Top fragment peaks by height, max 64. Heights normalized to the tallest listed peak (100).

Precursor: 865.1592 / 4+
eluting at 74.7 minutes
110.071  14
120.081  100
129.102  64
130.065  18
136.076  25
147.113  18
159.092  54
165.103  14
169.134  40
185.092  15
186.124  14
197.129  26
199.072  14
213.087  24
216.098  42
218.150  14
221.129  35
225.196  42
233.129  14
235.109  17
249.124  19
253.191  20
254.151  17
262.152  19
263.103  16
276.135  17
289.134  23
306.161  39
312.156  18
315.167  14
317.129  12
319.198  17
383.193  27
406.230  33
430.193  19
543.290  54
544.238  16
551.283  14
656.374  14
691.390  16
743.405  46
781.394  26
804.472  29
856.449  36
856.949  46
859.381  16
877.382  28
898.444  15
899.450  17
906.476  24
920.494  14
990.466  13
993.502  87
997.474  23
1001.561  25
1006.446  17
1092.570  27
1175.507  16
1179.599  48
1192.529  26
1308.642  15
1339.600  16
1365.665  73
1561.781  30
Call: WFKN(+0.98)GNELSDFQTNVDPVGESVSYSIHSTAK
Certainty: 80%
Other possibilities: WFKNGN(+0.98)ELSDFQTNVDPVGESVSYSIHSTAK, probability 20%
Too few site-determining ions to place the modification firmly.
Protein match: Tyrosine-protein phosphatase non-receptor type substrate 1 (SIRPA, P78324) | Protein's organism: Homo sapiens
Fragment ions for the leading candidate: y1 147.113 | y2 218.150 | y3 319.198 | y4 406.230 | y5 543.290 | y6 656.374 | y7 743.405 | y8 906.476 | y9 993.502 | y10 1092.570 | y11 1179.599 | y12 1308.642 | y13 1365.665 | y15 1561.781 | y15²⁺ 781.394 | b7 877.382 | b8 990.466 | b10 1192.529 | b11 1339.600 | y1-H2O 129.102 | b7-H2O 859.381 | b7-H2O²⁺ 430.193 | b10-NH3 1175.507 | a2 306.161 | int PV-CO 169.134 | int DP-CO 185.092 | int PV 197.129 | int DP 213.087 | int TN 216.098 | int DF-CO 235.109 | int PVG 254.151 | int DF 263.103 | int FQ 276.135 | int VDP 312.156 | int TNV 315.167 | int PVGE 383.193 | Imm-H 110.071 | Imm-F 120.081 | Imm-Y 136.076 | Imm-W 159.092

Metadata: The biological material was derived from Homo sapiens. Recorded for this sample: clinical group: histologically normal; time: adult; material: frontal cortex; extract: SDS-PAGE gel protein fractionation; method: gel fractionation, LTQ Orbitrap Elite; fraction: 11. enzyme=trypsin. Fragmentation method: HCD.